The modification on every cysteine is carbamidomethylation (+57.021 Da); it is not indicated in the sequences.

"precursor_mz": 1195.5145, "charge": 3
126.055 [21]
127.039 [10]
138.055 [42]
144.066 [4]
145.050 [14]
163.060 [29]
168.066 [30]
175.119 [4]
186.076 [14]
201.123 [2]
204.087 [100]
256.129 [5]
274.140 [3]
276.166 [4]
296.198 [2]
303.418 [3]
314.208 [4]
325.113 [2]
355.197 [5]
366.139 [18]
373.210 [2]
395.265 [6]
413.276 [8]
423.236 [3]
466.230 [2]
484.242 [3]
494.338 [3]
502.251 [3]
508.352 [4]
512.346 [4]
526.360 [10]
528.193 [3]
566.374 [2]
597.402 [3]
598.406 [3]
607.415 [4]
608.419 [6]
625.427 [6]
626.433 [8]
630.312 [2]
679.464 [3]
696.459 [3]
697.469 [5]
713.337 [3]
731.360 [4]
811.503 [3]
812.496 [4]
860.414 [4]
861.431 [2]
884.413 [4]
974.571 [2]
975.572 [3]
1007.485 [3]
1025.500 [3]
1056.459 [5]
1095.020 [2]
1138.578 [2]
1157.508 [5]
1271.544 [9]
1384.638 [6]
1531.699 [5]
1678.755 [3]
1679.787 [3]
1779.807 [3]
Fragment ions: -
Best match: none found

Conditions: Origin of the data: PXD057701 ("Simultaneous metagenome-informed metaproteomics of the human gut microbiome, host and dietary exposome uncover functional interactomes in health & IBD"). The study's record names Homo sapiens and Mus musculus. Cleaved with trypsin. Fragmentation by HCD.